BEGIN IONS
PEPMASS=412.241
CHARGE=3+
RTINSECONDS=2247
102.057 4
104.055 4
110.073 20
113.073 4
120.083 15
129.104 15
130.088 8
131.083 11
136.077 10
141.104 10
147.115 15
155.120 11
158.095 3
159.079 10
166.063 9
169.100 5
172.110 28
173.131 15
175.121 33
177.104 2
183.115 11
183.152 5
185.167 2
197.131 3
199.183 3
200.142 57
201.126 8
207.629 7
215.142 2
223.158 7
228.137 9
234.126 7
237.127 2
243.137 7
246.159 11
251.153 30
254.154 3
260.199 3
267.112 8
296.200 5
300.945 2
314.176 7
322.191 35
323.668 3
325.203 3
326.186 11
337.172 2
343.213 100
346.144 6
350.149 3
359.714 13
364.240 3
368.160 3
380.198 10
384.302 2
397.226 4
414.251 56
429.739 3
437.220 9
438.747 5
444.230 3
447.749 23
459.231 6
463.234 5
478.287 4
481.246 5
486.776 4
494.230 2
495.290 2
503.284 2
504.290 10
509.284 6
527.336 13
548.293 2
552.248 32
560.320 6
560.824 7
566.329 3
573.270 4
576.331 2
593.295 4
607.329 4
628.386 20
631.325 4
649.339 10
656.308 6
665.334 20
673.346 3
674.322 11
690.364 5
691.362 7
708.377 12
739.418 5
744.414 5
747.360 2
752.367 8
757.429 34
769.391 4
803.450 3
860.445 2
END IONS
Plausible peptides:
* NILHETIAPAR [near certain]
Modified residues: none; Formula: C54H91N17O16; Calculated monoisotopic mass: 1233.6830 Da; Cleavages seen: 9 of 10; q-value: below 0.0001
Fragment ions: 175.12: y1 | 246.16: y2 | 343.21: y3 | 172.11: y3²⁺ | 414.25: y4 | 207.63: y4²⁺ | 527.34: y5 | 628.39: y6 | 757.43: y7 | 447.75: y8²⁺ | 504.29: y9²⁺ | 228.14: b2 | 478.29: b4 | 607.33: b5 | 708.38: b6 | 158.10: y1-NH3 | 325.20: y3-H2O | 326.19: y3-NH3 | 397.23: y4-NH3 | 739.42: y7-H2O | 438.75: y8-H2O²⁺ | 495.29: y9-H2O²⁺ | 690.36: b6-H2O | 803.45: b7-H2O | 200.14: a2 | 141.10: internal AP-CO | 169.10: internal AP | 197.13: internal TI-H2O | 215.14: internal TI | 223.16: internal LH-CO | 251.15: internal LH | 267.11: internal HE | 350.15: internal HET-H2O | 364.24: internal ILH | 368.16: internal HET | 380.20: internal LHE | 481.25: internal LHET | 102.06: Imm-E | 110.07: Imm-H

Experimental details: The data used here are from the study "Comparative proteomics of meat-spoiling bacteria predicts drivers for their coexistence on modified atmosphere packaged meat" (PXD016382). enzyme=trypsin. Fragmentation: HCD; instrument: Q Exactive HF-X.